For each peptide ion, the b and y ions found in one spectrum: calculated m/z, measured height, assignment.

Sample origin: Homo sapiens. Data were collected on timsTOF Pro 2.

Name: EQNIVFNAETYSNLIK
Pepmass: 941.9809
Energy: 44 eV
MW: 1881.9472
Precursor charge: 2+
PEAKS
258.108;45 b2
260.197;16 y2
372.151;38 b3
485.235;35 b4
487.324;29 y4
574.356;100 y5
584.304;57 b5
731.372;28 b6
737.419;37 y6
838.467;51 y7
845.415;33 b7
916.452;27 b8
967.509;27 y8
1038.547;28 y9
1152.589;25 y10
1299.658;43 y11
1309.606;37 b11
1398.726;25 y12
1511.810;34 y13
END

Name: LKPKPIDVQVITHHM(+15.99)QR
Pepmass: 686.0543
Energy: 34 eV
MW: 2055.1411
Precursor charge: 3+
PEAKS
632.833;87 y10²⁺
724.331;100 y5
795.414;55 y13²⁺
825.378;33 y6
907.988;50 y15²⁺
938.463;46 y7
1037.531;48 y8
END

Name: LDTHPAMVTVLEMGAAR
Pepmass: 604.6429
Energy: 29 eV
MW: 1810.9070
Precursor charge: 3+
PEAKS
253.131;67 y5²⁺
317.193;42 y3
374.215;41 y4
383.681;20 b7²⁺
467.225;31 b4
483.739;51 b9²⁺
505.255;100 y5
533.273;33 b10²⁺
589.816;21 b11²⁺
634.298;90 y6
635.315;61 b6
654.337;56 b12²⁺
747.382;79 y7
748.368;36 b14²⁺
766.355;62 b7
846.450;8 y8
865.424;22 b8
947.498;26 y9
966.471;37 b9
1065.540;44 b10
1178.624;20 b11
END

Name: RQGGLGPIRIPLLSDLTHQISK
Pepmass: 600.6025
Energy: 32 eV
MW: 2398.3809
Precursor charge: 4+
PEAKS
234.145;37 y2
357.201;91 y6²⁺
390.230;100 b8²⁺
399.210;45 b4
524.822;78 b10²⁺
569.315;46 b6
612.346;42 y5
629.891;24 b12²⁺
686.433;66 b13²⁺
713.394;57 y6
732.925;70 y13²⁺
779.452;65 b8
787.462;36 b15²⁺
826.478;46 y7
844.004;63 b16²⁺
941.505;78 y8
1028.537;73 y9
END

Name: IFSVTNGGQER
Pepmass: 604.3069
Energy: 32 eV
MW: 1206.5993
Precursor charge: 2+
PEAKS
348.192;46 b3
546.263;33 y5
660.306;33 y6
761.354;28 y7
860.422;20 y8
947.454;100 y9
1094.522;33 y10
END

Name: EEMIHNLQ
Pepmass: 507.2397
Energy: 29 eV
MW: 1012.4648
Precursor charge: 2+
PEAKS
259.092;88 b2
374.203;6 y3
503.217;100 b4
511.262;71 y4
624.346;84 y5
640.276;43 b5
754.319;76 b6
755.387;99 y6
867.403;35 b7
884.429;63 y7
END

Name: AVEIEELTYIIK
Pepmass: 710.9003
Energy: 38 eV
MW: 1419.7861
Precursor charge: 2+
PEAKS
260.197;99 y2
300.155;91 b3
373.281;81 y3
637.392;100 y5
750.476;97 y6
879.519;94 y7
1008.561;85 y8
1121.645;78 y9
1250.688;41 y10
END

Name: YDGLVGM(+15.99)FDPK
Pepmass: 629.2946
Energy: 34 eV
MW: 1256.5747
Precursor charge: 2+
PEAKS
244.166;63 y2
279.098;100 b2
336.119;44 b3
359.193;52 y3
548.271;52 b5
710.318;58 y6
809.386;38 y7
979.492;22 y9
1094.519;58 y10
END

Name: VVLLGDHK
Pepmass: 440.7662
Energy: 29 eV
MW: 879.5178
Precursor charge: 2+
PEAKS
399.199;51 y3
456.220;90 y4
569.304;100 y5
682.388;66 y6
734.420;90 b7
781.457;90 y7
END